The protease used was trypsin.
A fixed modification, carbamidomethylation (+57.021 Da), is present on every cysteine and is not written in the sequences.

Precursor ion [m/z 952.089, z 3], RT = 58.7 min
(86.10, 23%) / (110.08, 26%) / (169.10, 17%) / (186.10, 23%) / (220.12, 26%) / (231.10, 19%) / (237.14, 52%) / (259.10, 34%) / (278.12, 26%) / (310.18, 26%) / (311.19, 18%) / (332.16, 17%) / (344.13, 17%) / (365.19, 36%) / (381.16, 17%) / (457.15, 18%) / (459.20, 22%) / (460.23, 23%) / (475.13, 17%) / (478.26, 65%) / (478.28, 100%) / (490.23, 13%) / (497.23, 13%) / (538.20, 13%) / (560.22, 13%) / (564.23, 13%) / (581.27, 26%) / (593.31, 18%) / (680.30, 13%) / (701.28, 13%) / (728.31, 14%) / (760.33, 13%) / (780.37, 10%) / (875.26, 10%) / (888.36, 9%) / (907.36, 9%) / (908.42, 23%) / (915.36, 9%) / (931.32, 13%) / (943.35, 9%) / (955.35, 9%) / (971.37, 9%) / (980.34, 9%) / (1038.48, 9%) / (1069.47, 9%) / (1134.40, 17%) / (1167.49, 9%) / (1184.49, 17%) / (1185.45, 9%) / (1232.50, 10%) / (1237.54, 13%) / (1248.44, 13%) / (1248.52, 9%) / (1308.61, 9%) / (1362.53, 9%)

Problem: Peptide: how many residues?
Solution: Length: 25 residues.

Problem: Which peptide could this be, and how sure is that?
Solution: VHQSEM[Oxidation]ENYNIGQASIEEVSDPAYK
Confidence: 0.99
Not ruled out: none

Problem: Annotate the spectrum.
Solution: 237.14 b2, 310.18 y2, 332.16 y6-NH3^2, 365.19 b3, 459.20 int SIEE, 478.26 y4, 564.23 b5-NH3, 581.27 b5, 593.31 y5, 680.30 y6, 701.28 b12-NH3^2, 728.31 b6, 908.42 y8, 971.37 b8, 1038.48 b18^2, 1184.49 b10-CH4SO, 1237.54 b22^2, 1248.52 b10, 1308.61 y12

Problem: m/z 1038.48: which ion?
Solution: m/z 1038.48 is b18^2: the first 18 residues (VHQSEMENYNIGQASIEE), charge 2+.

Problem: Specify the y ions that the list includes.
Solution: y2, y4, y5, y6, y8 and y12.